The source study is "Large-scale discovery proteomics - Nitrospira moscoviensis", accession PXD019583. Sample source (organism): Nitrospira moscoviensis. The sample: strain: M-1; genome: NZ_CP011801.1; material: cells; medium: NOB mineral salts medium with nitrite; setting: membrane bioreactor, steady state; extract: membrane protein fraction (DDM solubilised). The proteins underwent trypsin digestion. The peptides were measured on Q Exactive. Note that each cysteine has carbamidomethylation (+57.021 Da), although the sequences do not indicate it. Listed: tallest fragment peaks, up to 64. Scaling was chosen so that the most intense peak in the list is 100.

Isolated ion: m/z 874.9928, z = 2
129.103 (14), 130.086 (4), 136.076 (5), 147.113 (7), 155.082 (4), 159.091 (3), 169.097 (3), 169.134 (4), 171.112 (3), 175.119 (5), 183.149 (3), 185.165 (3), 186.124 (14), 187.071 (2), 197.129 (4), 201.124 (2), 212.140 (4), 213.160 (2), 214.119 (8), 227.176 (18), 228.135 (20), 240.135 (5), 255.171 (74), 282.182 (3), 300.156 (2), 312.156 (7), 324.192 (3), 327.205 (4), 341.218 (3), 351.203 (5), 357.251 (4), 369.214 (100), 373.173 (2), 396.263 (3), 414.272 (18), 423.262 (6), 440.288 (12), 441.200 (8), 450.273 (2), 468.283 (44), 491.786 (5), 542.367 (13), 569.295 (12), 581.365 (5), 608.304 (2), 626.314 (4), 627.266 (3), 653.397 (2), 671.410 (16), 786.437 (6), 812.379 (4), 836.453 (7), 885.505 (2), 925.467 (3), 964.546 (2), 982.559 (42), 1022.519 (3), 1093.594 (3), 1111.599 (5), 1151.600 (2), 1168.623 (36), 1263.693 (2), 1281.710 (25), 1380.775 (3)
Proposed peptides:
1) (fo)-LINVLGEPVDEKGPIK: strong, 85%
2) something unlisted: very weak, 15%
Molecular formula: C79H133N19O25
Calculated monoisotopic mass: 1747.9720 Da
Matched intensity: 90%
Protein match: ATP synthase subunit beta (atpD, A0A0K2G7Z8)
Species: Nitrospira moscoviensis
Precursor neutral mass: 1747.971 Da
Peak identities:
369.214 → b(3)
255.171 → b(2)
468.283 → b(4)
982.559 → y(9)
1168.623 → y(11)
1281.710 → y(12)
228.135 → internal IN
414.272 → y(4)
227.176 → a(2)
671.410 → y(6)
186.124 → internal KG
129.103 → y(1)-H2O
542.367 → y(5)
569.295 → internal PVDEK
440.288 → a(4)
214.119 → internal NV
441.200 → internal EPVD
147.113 → y(1)
312.156 → internal PVD
786.437 → y(7)
351.203 → b(3)-H2O
1111.599 → y(10)
491.786 → y(9)^2
581.365 → b(5)
169.134 → internal PV-CO
626.314 → internal PVDEKG
130.086 → y(1)-NH3
357.251 → y(3)
197.129 → internal PV
327.205 → internal INV
155.082 → internal GP
1380.775 → y(13)
396.263 → y(4)-H2O
185.165 → internal VL-CO
171.112 → internal LG
1093.594 → y(10)-H2O
341.218 → a(3)
964.546 → y(9)-H2O
450.273 → b(4)-H2O
300.156 → internal LGE
653.397 → y(6)-H2O
1151.600 → y(11)-NH3
373.173 → internal DEK
1263.693 → y(12)-H2O
213.160 → internal VL
885.505 → y(8)
187.071 → internal GE